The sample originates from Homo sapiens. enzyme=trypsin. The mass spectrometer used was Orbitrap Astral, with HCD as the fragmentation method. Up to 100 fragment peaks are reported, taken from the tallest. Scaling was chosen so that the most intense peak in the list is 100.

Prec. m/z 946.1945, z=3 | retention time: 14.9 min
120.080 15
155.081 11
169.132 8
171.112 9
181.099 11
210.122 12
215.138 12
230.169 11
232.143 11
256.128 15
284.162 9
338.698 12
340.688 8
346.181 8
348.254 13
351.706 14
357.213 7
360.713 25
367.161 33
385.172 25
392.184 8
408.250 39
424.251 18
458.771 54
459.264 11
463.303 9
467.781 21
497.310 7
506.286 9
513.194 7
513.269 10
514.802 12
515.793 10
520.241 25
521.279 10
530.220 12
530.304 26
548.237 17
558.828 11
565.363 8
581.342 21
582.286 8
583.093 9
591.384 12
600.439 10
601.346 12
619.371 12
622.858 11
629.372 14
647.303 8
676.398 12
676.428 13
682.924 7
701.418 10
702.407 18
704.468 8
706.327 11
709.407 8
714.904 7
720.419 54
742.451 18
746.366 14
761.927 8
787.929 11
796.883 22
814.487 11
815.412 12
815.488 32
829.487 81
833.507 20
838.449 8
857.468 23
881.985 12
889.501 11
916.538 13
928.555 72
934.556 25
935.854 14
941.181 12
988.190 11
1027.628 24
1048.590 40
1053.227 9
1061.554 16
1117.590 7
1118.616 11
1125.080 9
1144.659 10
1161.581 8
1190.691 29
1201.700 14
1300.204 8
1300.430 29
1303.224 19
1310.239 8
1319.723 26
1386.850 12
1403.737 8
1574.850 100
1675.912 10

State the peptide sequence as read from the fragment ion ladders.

The precursor sits at m/z 946.1945 with charge 3+, so the neutral mass is 2835.562 Da.

For the y series, read from the C-terminus and start from water plus a proton (19.018):
y2 232.143: +213.125 = a gap consistent with G + R, or N + V
y3 346.181: +114.038 = N
y4 459.264: +113.083 = L/I
y5 530.304: +71.040 = A
y6 629.372: +99.068 = V
y7 742.451: +113.079 = L/I
y8 829.487: +87.036 = S
y9 928.555: +99.068 = V
y10 1027.628: +99.073 = V
y11 1190.691: +163.063 = Y
y12 1319.723: +129.032 = E
y? 1574.850: +255.127 = an unassigned stretch
y? 1675.912: +101.062 = T
Intact peptide (MH+) less the final y ion: 1160.66 = an unassigned stretch

b ladder from the N-terminus, baseline proton = 1.007:
b2 506.286: +505.279 = a gap consistent with N + S, after taking off the terminal +304.21
b3 619.371: +113.085 = L/I
b4 720.419: +101.048 = T
b5 833.507: +113.088 = L/I
b6 934.556: +101.049 = T
b7 1048.590: +114.034 = N

From b 1048.590, y 1675.912 and the neutral mass: 113.07 = L/I

From these steps alone: [gap 505.279]LTLTNLT[gap 255.127]EYVVSLVALN[gap 213.125]. I and L are not distinguished.

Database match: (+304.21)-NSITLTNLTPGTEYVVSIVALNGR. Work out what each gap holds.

- (+304.21)-NS: calculated 505.282, observed 505.279
- PGT: calculated 255.122, observed 255.127
- GR: calculated 213.123, observed 213.125
Whole peptide: calculated 2835.567 Da, measured 2835.562.

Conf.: firm
Peak assignments:
1574.850 → y15
829.487 → y8
928.555 → y9
720.419 → b4
1048.590 → b7
815.488 → b5-H2O
1190.691 → y11
530.304 → y5
1319.723 → y12
385.172 → PGTE internal
934.556 → b6
1027.628 → y10
833.507 → b5
742.451 → y7
702.407 → b4-H2O
548.237 → PGTEY internal
256.128 → TPG internal
629.372 → y6
916.538 → b6-H2O
215.138 → IT internal
591.384 → a3
619.371 → b3
787.929 → y15(2+)
155.081 → PG internal
232.143 → y2
459.264 → y4
513.269 → y5-NH3
1144.659 → b8-NH3
1675.912 → y16
506.286 → b2
171.112 → VA internal
346.181 → y3
647.303 → PGTEYV internal
838.449 → y16(2+)
1403.737 → y13-NH3